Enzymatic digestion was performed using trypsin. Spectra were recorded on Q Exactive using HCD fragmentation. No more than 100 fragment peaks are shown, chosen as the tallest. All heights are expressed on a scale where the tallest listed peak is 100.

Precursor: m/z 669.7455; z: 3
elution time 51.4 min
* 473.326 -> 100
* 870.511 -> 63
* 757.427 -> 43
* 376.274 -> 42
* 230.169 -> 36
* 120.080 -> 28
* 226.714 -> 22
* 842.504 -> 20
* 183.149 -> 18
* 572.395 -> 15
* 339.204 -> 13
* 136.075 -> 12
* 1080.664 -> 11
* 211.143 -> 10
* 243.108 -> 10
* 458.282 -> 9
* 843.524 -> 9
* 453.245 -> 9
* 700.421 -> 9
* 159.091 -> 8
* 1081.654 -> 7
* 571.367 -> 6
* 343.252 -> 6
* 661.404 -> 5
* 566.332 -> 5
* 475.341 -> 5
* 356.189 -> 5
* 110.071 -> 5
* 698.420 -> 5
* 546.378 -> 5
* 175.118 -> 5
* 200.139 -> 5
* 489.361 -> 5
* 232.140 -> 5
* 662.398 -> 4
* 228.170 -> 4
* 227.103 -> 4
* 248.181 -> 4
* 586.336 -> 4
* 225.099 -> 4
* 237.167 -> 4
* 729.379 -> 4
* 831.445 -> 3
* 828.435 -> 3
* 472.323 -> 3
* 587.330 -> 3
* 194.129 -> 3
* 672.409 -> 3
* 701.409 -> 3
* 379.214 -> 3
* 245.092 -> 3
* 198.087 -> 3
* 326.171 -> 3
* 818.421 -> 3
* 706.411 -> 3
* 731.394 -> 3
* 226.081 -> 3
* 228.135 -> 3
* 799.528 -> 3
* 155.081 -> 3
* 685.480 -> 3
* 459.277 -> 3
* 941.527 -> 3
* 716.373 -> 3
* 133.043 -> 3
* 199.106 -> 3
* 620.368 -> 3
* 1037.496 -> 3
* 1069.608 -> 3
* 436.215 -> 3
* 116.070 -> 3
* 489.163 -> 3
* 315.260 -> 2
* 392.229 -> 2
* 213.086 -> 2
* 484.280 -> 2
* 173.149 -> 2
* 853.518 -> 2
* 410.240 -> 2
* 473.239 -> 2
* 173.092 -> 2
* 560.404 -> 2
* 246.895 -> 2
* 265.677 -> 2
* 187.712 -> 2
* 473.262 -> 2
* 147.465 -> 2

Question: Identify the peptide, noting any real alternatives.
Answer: (tmt)-LDLEGLPIQNLVPK(tmt) (confidence 99%)

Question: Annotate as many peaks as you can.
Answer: internal LP-CO 183.15, internal NL-CO 200.14, internal LP 211.14, internal NL 228.14, intact tag 230.17, y2++ 237.17, internal QN 243.11, a1 315.26, internal PIQ 339.20, b1 343.25, internal IQN 356.19, y1 376.27, internal PIQN 453.25, b2 458.28, b2 isotope 459.28, y2 473.33, internal PIQNL 566.33, b3 571.37, y3 572.40, y4 685.48, b5 757.43, y5 799.53, a6 842.50, b6 870.51, b8 1080.66, b8 isotope 1081.65

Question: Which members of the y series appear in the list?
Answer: y1, y2, y3, y4 and y5.